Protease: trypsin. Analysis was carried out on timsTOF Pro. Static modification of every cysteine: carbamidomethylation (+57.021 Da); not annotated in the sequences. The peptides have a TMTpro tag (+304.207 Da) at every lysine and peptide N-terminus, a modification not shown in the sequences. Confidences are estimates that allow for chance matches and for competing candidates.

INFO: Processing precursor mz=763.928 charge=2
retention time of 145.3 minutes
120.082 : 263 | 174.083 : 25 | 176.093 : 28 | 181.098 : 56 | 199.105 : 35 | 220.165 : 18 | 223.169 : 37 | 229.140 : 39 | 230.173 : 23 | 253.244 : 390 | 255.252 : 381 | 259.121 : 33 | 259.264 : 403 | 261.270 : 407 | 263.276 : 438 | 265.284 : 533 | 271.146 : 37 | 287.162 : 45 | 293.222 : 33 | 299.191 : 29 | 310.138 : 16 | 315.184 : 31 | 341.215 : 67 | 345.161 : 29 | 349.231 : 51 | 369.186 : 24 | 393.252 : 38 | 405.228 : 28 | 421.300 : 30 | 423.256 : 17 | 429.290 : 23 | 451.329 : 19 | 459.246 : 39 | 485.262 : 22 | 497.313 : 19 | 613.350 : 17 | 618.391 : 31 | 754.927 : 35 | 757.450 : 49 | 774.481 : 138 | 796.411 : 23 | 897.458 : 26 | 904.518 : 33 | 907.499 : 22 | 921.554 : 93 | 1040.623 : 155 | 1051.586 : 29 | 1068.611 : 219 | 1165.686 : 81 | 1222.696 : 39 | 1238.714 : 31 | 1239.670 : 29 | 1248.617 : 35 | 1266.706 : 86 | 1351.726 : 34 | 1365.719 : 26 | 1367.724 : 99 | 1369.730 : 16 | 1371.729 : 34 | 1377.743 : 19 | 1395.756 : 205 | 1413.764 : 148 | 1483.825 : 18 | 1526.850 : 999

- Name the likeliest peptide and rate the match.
  VRVDFFPTEI (very strong)

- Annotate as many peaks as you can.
  459.246 -> y4; 774.481 -> b4; 921.554 -> b5; 1068.611 -> b6; 1165.686 -> b7; 1266.706 -> b8; 1395.756 -> b9; 757.450 -> b4-NH3; 904.518 -> b5-NH3; 1051.586 -> b6-NH3; 1377.743 -> b9-H2O; 1040.623 -> a6; 754.927 -> prec-H2O 2+; 1526.850 -> prec; 120.082 -> imm F

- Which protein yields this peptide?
  Protein-glutamine gamma-glutamyltransferase 2 (Tgm2, G3GXZ0), residues 649 to 658.

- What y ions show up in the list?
  y4.

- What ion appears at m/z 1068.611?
  m/z 1068.611 is labelled b6, which refers to the first 6 residues (VRVDFF), charge 1+.

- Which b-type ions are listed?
  b4, b5, b6, b7, b8 and b9.